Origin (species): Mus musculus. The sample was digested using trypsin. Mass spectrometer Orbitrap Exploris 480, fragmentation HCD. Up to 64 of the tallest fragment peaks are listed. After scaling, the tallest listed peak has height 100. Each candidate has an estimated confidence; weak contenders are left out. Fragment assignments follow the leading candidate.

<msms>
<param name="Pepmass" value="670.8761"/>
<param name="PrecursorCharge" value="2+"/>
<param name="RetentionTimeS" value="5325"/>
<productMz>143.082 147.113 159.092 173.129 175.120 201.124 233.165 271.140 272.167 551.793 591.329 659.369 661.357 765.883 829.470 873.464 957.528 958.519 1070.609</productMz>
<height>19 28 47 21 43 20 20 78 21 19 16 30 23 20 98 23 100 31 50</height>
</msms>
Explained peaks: 143.082 [b2] | 173.129 [LS-CO internal] | 175.120 [y1] | 201.124 [LS internal] | 271.140 [b3] | 591.329 [y10-NH3 2+] | 659.369 [y5] | 829.470 [y7] | 957.528 [y8] | 1070.609 [y9]
Call: AAQLQGLSHFLR
Confidence: 99%
Alternative assignments: none
Mods: none; Precursor mass error: +1.2 ppm; Explained intensity: 67%; Cleavages seen: 6 of 11; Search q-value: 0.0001; Protein match: Aldehyde dehydrogenase family 3 member B1 (Aldh3b1, Q80VQ0); Residues: 27-38; Taxon: Mus musculus; Neutral mass: 1339.738 Da